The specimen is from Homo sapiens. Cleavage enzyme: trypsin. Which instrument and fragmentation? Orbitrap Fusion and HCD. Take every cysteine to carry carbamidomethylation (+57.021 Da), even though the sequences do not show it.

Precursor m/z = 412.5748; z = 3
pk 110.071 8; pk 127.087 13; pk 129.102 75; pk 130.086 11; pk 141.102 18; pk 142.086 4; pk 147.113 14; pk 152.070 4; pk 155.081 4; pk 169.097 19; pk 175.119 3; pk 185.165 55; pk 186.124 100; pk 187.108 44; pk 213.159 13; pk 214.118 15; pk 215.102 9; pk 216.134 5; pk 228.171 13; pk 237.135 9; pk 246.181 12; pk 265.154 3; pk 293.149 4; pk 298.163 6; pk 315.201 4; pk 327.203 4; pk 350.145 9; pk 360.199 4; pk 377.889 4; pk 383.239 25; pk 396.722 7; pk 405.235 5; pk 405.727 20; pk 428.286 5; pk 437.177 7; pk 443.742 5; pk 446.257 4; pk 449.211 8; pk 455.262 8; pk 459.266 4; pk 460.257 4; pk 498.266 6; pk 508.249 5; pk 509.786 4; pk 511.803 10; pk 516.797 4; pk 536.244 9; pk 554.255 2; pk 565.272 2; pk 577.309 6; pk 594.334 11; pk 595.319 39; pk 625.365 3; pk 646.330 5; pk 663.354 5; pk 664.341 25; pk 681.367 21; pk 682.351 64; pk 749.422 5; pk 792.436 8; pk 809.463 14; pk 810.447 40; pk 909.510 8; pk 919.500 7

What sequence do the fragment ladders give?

The precursor is at m/z 412.5748, its charge is 3+, and its neutral mass is 1234.703 Da.

y ladder, starting at 19.018 for water plus a proton, read from the C-terminus:
y1 147.113: +128.095 = K
y2 246.181: +99.068 = V
y3 383.239: +137.058 = H
y4 498.266: +115.027 = perhaps D
y5 595.319: +97.053 = P
y6 682.351: +87.032 = S
y7 810.447: +128.096 = K
y8 909.510: +99.063 = V
End of the y ladder to MH+: 326.20 = an unread stretch

Here is the b series, read from the N-terminus and starting from a proton (1.007):
b2 214.118: +213.111 = perhaps G + R, or N + V (order unknown)
b3 327.203: +113.085 = L/I

Sequence with mass gaps: [213.111]LVKSP[115.027]HVK. Any L could be I.

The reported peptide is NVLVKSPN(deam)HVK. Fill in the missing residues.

- NV: calculated 213.111, observed 213.111
- N(deam): calculated 115.027, observed 115.027
The peptide's calculated mass is 1234.703 Da.

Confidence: 99%
Interpreted peaks:
186.124: a2
129.102: y1-H2O
682.351: y6
185.165: int VL-CO
810.447: y7
595.319: y5
664.341: y6-H2O
383.239: y3
405.727: y7++
214.118: b2
147.113: y1
213.159: int VL
228.171: y2-H2O
246.181: y2
130.086: y1-NH3
511.803: y9++
237.135: int HV
350.145: int PN(deam)H
110.071: immonium H
909.510: y8
455.262: y8++
449.211: int PN(deam)HV
792.436: y7-H2O
437.177: int SPN(deam)H
396.722: y7-H2O++
498.266: y4
298.163: y5++
216.134: int KS
428.286: int LVKS
446.257: y8-H2O++
327.203: b3
315.201: int VKS